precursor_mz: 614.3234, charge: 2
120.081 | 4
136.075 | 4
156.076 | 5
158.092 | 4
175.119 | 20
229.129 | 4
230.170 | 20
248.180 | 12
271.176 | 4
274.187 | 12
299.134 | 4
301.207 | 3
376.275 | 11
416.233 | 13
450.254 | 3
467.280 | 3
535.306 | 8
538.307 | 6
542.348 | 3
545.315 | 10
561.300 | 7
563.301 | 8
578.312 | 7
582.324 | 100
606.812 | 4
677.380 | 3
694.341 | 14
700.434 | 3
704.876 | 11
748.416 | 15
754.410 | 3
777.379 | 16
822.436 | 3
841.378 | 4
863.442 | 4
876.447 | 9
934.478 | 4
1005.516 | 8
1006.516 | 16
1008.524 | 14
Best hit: [TMT6plex]-ADFMM[Oxidation]VLR
Posterior probability: 95%
Competing matches: [TMT6plex]-ADFM[Oxidation]MVLR, 5%
Mods: a TMT 6/10/11-plex tag on the N-terminus and oxidation on M5
Chemical formula: C51[13C]4H91N12[15N]O14S2
Calculated monoisotopic mass: 1226.6354 Da
Share of listed intensity explained: 61%
Precursor neutral mass: 1226.632 Da
Peaks accounted for (first sequence): 120.08 -> immonium F, 158.09 -> y1-NH3, 175.12 -> y1, 230.17 -> intact tag, 271.18 -> y2-NH3, 301.21 -> b1, 416.23 -> b2, 535.31 -> a3, 563.30 -> b3, 582.32 -> prec-CH4SO²⁺, 694.34 -> b4, 748.42 -> y6-CH4SO, 777.38 -> b5-CH4SO, 841.38 -> b5, 863.44 -> y7-CH4SO, 876.45 -> b6-CH4SO

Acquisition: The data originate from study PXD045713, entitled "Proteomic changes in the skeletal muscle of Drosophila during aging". Species of origin: Drosophila melanogaster. The sample: run type: fraction series; strain: w1118; material: thorax (skeletal muscle), male; mixed conditions: age 1 week and 8 weeks; fraction: 2. Proteins were proteolysed with trypsin. Fragmentation was carried out by HCD, with Orbitrap Fusion as the instrument.